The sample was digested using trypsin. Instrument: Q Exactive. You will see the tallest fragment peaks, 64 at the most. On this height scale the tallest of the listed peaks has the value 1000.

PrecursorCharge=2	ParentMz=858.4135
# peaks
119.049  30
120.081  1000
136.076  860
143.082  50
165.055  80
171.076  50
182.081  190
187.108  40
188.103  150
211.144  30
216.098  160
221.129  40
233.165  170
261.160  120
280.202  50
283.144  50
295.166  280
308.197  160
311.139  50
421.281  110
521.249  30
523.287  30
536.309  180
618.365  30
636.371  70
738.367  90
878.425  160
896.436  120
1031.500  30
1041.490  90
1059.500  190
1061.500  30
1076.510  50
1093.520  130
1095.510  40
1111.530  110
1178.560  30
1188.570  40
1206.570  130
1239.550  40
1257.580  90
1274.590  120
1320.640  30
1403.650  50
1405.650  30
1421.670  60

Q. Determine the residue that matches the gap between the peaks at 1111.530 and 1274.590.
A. The two peaks differ by 163.060; this matches tyrosine (Y), residue mass 163.063.

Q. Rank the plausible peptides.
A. NTPPILDSDGTYFLY 0.99

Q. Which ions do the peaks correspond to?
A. 120.081: imm. F | 136.076: imm. Y | 295.166: y2 | 182.081: y1 | 536.309: PPILD internal | 233.165: FL-CO internal | 216.098: b2 | 308.197: PPI internal | 188.103: a2 | 1093.520: b11-H2O | 261.160: FL internal | 1274.590: b12 | 421.281: PPIL internal | 1111.530: b11 | 636.371: b6 | 1421.670: b13 | 283.144: YF-CO internal | 311.139: YF internal | 211.144: PI internal | 523.287: b5 | 618.365: b6-H2O

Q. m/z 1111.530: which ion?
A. m/z 1111.530: b11, the first 11 residues (NTPPILDSDGT), charge 1+.

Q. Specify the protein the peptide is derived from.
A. Ig gamma-3 chain C region (P03987), residues 275 to 289; the same sequence is also encoded elsewhere (other genes: 1).